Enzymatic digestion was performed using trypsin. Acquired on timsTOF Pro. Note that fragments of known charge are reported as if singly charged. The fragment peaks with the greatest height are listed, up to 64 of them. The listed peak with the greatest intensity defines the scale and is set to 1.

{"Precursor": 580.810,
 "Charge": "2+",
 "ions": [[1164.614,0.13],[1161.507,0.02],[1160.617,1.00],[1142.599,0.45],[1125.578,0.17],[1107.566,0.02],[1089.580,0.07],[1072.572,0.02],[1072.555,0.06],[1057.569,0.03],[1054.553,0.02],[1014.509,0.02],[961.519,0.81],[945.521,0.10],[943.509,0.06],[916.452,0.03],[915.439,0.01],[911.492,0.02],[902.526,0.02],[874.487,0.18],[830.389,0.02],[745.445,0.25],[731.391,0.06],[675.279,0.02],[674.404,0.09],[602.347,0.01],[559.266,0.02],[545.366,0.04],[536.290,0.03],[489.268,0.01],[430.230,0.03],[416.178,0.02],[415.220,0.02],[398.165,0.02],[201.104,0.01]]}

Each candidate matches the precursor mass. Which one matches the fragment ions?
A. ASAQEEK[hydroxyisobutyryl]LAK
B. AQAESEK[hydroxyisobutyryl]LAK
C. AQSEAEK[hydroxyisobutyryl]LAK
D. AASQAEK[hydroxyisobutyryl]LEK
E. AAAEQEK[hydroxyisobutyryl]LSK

Result: C, AQSEAEK[hydroxyisobutyryl]LAK.

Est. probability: 90%
Fragment assignments:
1160.617,prec
961.519,y8
745.445,y6
874.487,y7
674.404,y5
1089.580,y9
1072.555,y9-NH3
943.509,y8-H2O
545.366,y4
536.290,y9-H2O++
830.389,b7
1014.509,b9
415.220,internal-AEK[hydroxyisobutyryl]
398.165,b4-H2O
416.178,b4